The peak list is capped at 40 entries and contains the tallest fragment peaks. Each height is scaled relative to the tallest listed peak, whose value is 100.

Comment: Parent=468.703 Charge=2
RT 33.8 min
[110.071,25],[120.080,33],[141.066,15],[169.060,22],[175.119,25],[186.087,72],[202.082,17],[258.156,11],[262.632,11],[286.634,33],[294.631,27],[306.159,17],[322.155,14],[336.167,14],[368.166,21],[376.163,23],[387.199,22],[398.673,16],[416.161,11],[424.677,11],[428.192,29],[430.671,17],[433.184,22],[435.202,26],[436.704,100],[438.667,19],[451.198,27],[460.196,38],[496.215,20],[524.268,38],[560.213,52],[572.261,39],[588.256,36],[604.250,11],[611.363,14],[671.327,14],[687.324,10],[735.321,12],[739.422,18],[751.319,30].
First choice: ANFH(+15.99)EM(+15.99)R
Chance of being right: 0.40
Close rivals: none of these (confidence 0.60)
Precursor neutral mass: 935.391 Da
Peak annotations:
[110.071,25] imm(H),[120.080,33] imm(F),[141.066,15] unknown,[169.060,22] b2-NH3,[175.119,25] y1,[186.087,72] b2,[202.082,17] unknown,[258.156,11] y2-CH4SO,[262.632,11] unknown,[286.634,33] unknown,[294.631,27] unknown,[306.159,17] unknown,[322.155,14] y2,[336.167,14] unknown,[368.166,21] unknown,[376.163,23] y5^2,[387.199,22] y3-CH4SO,[398.673,16] unknown,[416.161,11] unknown,[424.677,11] unknown,[428.192,29] unknown,[430.671,17] unknown,[433.184,22] y6^2,[435.202,26] unknown,[436.704,100] prec-CH4SO^2,[438.667,19] unknown,[451.198,27] y3,[460.196,38] unknown,[496.215,20] unknown,[524.268,38] unknown,[560.213,52] unknown,[572.261,39] unknown,[588.256,36] unknown,[604.250,11] y4,[611.363,14] unknown,[671.327,14] unknown,[687.324,10] y5-CH4SO,[735.321,12] unknown,[739.422,18] unknown,[751.319,30] y5.

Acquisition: The origin of the sample is Paramecium triaurelia. Recorded for this sample: strain: 51; material: whole cells; time: about 1.5 h before onset of autogamy; extract: anti-FLAG immunoprecipitation. Proteins were proteolysed with trypsin. Spectra were acquired on LTQ Orbitrap Elite.